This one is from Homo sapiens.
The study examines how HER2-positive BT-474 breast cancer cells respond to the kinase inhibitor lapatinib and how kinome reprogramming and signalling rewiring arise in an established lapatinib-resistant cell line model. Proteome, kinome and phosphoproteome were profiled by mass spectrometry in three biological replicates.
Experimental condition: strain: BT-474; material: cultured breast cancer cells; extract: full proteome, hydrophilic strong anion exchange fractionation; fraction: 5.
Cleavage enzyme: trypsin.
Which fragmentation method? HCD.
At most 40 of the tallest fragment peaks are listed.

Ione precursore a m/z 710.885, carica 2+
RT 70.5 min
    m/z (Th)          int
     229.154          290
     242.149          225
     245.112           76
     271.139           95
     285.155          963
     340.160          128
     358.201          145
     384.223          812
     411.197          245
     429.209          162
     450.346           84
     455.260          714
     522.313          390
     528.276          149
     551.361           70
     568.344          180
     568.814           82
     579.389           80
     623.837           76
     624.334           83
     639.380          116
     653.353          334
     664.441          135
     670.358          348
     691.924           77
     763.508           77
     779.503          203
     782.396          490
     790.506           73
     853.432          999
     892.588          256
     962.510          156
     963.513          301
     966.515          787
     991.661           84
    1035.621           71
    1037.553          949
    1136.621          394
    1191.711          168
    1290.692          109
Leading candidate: (carb)-LQVALAEMPLHR [99%]
Chemical formula: C62H105N19O17S; Matched intensity: 66%; Bonds covered: 8 of 11; Protein match: Putative GTP-binding protein 6 (GTPBP6, O43824); Protein's organism: Homo sapiens; Observed mass: 1419.755 Da; Order taken from the database: L1-Q2, P9-H11
Assigned peaks: 285.155 = b2; 384.223 = b3; 455.260 = b4; 522.313 = y4; 568.344 = b5; 568.814 = y10^2; 623.837 = b11^2; 624.334 = y11-17^2; 639.380 = b6; 653.353 = y5; 782.396 = y6; 853.432 = y7; 966.515 = y8; 1037.553 = y9; 1136.621 = y10